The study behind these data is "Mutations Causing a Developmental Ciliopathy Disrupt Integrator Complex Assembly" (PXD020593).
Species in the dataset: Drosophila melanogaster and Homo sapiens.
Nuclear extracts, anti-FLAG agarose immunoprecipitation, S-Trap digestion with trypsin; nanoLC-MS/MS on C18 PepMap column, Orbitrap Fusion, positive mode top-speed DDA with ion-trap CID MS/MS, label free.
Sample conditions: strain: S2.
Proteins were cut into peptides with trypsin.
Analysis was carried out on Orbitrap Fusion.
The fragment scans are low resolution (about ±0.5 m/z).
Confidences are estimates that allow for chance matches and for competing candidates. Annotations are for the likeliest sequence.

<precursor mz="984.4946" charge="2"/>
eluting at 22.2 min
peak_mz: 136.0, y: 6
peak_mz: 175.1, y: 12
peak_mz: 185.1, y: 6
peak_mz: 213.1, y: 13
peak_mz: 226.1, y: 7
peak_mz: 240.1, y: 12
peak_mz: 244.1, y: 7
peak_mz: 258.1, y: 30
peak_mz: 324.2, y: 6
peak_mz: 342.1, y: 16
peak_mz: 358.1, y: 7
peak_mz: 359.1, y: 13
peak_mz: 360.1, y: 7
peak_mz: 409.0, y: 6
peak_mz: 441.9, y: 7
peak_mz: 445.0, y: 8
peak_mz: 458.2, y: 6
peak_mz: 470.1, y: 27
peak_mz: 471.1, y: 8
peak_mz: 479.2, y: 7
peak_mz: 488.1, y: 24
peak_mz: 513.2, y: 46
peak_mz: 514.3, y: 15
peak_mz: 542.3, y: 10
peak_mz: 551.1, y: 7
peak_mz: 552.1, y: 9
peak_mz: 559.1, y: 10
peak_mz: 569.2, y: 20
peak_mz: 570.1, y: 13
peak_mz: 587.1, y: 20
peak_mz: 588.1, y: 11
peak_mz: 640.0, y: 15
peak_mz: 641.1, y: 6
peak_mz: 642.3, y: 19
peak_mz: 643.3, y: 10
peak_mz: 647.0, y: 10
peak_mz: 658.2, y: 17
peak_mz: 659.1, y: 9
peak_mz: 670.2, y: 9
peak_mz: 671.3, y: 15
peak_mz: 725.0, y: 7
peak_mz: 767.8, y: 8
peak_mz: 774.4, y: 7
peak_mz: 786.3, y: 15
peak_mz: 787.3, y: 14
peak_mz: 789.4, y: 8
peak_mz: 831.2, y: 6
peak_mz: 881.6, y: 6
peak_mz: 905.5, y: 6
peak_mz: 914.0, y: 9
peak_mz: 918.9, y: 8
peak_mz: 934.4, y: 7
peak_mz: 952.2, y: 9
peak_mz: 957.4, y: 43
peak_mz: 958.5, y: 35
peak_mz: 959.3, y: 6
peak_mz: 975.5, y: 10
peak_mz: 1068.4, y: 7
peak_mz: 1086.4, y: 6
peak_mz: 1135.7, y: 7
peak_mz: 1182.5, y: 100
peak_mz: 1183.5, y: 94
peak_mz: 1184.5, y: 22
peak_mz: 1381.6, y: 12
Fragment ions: 175.1 [y1], 513.2 [y4], 642.3 [y5], 789.4 [y6], 957.4 [y8], 479.2 [y8^2], 1182.5 [y10], 1381.6 [y12], 488.1 [b4], 587.1 [b5], 658.2 [b6], 786.3 [b7], 647.0 [y11-H2O^2], 213.1 [b2-H2O], 342.1 [b3-H2O], 470.1 [b4-H2O], 569.2 [b5-H2O], 559.1 [a5], 975.5 [precursor-H2O^2], 514.3 [y4 iso1], 643.3 [y5 iso1], 659.1 [b6 iso1], 1183.5 [y10 iso1]
Matches:
1. ETEQVAQPQPAFEPQLR: very strong, 99%
Modifications: none | Monoisotopic mass: 1966.9749 Da | Explained intensity: 58% | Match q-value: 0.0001 | Source protein: Telomere-associated protein RIF1 (Rif1, Q9XZ34) | Position in protein: 830-846